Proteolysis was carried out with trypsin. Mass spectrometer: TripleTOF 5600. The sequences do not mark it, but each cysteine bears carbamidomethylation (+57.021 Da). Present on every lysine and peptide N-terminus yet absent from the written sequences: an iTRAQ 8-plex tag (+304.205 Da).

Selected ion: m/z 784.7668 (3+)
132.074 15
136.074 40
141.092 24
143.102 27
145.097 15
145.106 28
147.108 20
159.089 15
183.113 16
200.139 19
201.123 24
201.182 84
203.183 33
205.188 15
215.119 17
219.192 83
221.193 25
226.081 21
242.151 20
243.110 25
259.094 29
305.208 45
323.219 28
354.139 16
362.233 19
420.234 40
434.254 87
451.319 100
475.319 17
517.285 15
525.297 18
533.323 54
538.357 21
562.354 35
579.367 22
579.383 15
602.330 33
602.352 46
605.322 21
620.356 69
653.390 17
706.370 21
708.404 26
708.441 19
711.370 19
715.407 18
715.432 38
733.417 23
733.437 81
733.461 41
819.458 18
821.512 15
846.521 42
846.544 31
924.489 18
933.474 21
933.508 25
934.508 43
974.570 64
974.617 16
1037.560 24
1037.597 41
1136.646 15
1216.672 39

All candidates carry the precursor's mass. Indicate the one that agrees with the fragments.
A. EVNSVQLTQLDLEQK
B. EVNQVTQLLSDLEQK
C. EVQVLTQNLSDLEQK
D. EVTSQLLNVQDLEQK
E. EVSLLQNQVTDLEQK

EVSLLQNQVTDLEQK, labeled E. Matched fragment ions of the b and y series: 5 for A, 7 for B, 8 for C, 5 for D and 12 for E.

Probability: 99%
Fragment assignments:
ion	m/z
b1	434.25
y1	451.32
b2	533.32
y2-NH3	562.35
y2	579.38
b3-H2O	602.35
b3	620.36
b4-H2O	715.43
b4	733.44
y4	821.51
b5	846.52
b6	974.57
y6	1037.56
y7	1136.65
b8	1216.67